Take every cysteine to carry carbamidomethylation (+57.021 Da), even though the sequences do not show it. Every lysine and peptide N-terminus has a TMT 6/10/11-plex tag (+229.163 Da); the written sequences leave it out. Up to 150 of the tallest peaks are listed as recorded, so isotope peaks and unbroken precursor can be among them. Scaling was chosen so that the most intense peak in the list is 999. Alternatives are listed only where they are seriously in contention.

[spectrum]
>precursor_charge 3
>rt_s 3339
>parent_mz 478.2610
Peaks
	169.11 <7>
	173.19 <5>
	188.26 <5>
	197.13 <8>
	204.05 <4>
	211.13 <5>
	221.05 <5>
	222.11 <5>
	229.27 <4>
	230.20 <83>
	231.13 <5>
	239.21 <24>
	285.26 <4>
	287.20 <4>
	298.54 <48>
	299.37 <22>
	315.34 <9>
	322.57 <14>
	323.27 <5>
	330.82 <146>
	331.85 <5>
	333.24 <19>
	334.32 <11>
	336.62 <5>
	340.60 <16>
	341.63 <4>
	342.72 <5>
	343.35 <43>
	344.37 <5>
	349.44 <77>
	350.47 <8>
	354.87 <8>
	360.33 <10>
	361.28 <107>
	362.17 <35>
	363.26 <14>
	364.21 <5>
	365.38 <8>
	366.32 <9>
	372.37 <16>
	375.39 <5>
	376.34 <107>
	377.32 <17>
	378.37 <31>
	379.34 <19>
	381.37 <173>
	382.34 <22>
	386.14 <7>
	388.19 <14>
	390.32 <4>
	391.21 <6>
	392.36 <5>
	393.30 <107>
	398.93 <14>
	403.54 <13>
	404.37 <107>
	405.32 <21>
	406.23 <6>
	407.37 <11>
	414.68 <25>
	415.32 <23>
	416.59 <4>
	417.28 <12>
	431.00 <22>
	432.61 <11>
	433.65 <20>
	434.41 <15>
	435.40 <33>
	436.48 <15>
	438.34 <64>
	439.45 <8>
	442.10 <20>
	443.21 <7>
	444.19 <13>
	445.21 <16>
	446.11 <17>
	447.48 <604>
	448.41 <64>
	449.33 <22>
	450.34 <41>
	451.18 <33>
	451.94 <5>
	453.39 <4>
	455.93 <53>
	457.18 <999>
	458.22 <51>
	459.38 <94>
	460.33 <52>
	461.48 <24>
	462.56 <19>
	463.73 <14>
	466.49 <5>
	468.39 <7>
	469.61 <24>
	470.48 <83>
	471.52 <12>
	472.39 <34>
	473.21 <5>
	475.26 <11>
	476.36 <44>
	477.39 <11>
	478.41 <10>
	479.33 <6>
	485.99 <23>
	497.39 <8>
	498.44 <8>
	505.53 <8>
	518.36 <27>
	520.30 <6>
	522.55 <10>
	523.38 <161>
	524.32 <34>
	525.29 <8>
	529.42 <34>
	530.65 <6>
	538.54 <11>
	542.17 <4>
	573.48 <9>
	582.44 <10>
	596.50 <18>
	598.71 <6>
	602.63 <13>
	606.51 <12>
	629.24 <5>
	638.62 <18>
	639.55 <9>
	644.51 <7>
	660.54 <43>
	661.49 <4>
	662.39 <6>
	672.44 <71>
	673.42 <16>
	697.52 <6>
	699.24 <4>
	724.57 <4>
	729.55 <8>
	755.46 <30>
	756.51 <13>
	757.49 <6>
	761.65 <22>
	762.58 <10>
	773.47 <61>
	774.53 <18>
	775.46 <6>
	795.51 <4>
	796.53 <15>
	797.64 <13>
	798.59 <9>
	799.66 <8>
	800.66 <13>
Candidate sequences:
1) MDPVTHM[+15.9949]K (prob. 0.99)
Mods: oxidation on M7
Monoisotopic mass: 1431.7620 Da
Precursor error: -0.6 ppm
Explained intensity: 25%
Measured neutral mass: 1431.761 Da
Fragment annotation: 330.82: y(3)^2; 361.28: b(1); 362.17: b(1) M+1; 376.34: y(1); 377.32: y(1) M+1; 381.37: y(4)^2; 431.00: y(5)^2; 455.93: b(6)^2; 470.48: y(6)-H2O^2; 523.38: y(2); 524.32: y(2) M+1; 529.42: b(7)^2; 660.54: y(3); 661.49: y(3) M+1; 672.44: b(4); 673.42: b(4) M+1; 755.46: b(5)-H2O; 756.51: b(5)-H2O M+1; 773.47: b(5); 774.53: b(5) M+1

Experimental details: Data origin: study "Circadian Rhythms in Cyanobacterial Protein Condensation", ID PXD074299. The sample material stems from Synechococcus elongatus PCC 7942 = FACHB-805. Pellet and supernatant proteins chloroform-methanol extracted, trypsin digested, TMT labelled and fractionated; nano C18 Reprosil column, 180 min ACN gradient, Orbitrap Fusion Lumos DDA top20 HCD. Experimental condition: strain: PCC 7942; time: dusk; extract: soluble supernatant fraction. Proteins were subjected to digestion with trypsin. The measurements used Orbitrap Fusion Lumos as the mass spectrometer and CID for fragmentation. Fragment m/z values are accurate only to about 0.5.